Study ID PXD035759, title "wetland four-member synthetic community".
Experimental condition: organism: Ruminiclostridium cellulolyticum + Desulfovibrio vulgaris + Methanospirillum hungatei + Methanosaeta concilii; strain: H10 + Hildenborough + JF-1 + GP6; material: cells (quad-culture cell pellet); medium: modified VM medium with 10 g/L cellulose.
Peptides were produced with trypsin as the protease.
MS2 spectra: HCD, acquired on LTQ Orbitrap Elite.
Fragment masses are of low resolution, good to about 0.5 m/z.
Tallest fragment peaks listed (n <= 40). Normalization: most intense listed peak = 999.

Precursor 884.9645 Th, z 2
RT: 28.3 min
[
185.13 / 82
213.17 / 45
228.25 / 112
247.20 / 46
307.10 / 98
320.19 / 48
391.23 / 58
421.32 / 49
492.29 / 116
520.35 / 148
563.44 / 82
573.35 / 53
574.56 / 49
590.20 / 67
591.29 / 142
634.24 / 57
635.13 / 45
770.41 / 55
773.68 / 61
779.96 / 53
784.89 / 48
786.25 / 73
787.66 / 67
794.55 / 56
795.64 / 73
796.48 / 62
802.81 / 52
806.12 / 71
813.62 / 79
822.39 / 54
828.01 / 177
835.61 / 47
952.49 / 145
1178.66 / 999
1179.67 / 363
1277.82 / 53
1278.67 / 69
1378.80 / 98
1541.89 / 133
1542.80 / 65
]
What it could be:
1. VKYTVPEGTQTGSVFR | near certain
Modified residues: none
Formula: C79H125N21O25
Explained intensity: 61%
Cleavages seen: 8 of 15
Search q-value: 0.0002
Source protein: Chaperone protein DnaJ (dnaJ, B8I304)
Observed mass: 1767.914 Da
Assigned peaks: {"421.32": "y3", "794.55": "y7", "952.49": "y9", "1178.66": "y11", "1277.82": "y12", "1378.80": "y13", "1541.89": "y14", "835.61": "y15++", "228.25": "b2", "391.23": "b3", "492.29": "b4", "591.29": "b5", "573.35": "b5-H2O", "563.44": "a5", "1179.67": "y11 isotope", "1542.80": "y14 isotope"}